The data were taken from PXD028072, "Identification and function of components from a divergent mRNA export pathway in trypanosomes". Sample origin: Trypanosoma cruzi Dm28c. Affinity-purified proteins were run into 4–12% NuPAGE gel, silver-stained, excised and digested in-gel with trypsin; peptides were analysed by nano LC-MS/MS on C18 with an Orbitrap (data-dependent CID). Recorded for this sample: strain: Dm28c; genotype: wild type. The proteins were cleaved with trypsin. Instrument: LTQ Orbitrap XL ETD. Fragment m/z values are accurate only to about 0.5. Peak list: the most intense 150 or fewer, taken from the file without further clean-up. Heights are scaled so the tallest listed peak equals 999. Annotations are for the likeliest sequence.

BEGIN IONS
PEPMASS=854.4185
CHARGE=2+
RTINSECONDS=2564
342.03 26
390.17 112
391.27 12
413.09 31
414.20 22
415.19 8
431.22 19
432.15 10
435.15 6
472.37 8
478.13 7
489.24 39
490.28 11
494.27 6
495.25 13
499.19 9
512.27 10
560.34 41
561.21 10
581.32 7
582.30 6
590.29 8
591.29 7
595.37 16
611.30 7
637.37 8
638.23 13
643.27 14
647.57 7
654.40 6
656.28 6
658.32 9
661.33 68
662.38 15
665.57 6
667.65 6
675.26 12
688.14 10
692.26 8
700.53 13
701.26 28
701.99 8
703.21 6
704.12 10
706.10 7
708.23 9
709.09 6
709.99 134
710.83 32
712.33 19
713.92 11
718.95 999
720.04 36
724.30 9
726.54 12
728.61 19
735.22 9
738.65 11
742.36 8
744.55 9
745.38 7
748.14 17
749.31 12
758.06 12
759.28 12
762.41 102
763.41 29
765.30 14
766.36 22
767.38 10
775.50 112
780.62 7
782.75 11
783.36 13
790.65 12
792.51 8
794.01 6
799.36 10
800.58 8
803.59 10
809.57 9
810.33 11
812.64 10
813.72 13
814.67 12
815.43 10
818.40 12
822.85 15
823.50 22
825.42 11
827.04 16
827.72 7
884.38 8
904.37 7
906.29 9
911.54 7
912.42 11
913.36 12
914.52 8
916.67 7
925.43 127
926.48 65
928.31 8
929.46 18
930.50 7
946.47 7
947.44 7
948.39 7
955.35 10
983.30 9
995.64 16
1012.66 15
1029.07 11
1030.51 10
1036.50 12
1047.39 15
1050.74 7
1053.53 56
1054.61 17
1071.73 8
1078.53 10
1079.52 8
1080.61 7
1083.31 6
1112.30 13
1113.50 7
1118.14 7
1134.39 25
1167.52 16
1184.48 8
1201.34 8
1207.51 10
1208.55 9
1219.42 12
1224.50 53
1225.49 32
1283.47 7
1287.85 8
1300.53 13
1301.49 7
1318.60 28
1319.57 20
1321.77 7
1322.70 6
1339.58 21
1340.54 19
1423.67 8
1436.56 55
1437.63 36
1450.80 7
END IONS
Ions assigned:
390.17,y4
489.24,y5 +V
560.34,y6 +A
661.33,y7 +T
762.41,y8 +T
925.43,y9 +Y
1053.53,y10 +Q
1224.50,y12 +GN
1339.58,y13 +D
1436.56,y14 +P
718.95,y14++
775.50,y15++ +L
1318.60,b13
709.99,y14-H2O++
391.27,y4 isotope
490.28,y5 isotope
561.21,y6 isotope
662.38,y7 isotope
763.41,y8 isotope
926.48,y9 isotope
1054.61,y10 isotope
1225.49,y12 isotope
1319.57,b13 isotope
1340.54,y13 isotope
1437.63,y14 isotope
What it could be:
* TGLPDGNQYTTAVGGTR [99%]
Mods: none
Elemental formula: C71H114N22O27
Mass error: +0.0 ppm
Explained intensity: 62%
Cleavages seen: 11 of 16
Protein: Uncharacterized protein (TCDM_00468, V5BBR9)
Residues: 94-110
Residues the ladder does not order: T1-G2, G6-N7, G14-R17